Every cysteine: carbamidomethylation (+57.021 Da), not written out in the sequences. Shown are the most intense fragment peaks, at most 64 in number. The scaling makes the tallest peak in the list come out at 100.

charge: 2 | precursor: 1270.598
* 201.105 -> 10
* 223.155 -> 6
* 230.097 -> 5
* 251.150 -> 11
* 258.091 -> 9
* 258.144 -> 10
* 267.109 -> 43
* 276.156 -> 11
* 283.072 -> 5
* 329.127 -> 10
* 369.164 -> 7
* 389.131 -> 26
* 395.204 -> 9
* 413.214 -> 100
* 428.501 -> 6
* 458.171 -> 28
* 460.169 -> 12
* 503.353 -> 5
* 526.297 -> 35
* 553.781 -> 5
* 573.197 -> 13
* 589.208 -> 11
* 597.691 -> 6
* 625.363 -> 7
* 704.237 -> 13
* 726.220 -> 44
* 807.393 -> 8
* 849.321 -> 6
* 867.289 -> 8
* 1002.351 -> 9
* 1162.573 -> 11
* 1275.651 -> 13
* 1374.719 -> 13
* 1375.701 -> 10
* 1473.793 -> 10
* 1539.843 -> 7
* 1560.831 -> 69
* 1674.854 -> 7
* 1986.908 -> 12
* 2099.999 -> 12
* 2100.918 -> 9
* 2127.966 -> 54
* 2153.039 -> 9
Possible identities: no confident match
Neutral mass: 2539.181 Da

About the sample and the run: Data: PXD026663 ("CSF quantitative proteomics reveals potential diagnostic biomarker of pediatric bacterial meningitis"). The sample derives from Homo sapiens. Experimental condition: material: cerebrospinal fluid. The peptides result from digestion with trypsin. Mass spectrometer: Q Exactive. Multiply charged fragments may be listed at their singly charged m/z, since the data were charge-deconvoluted.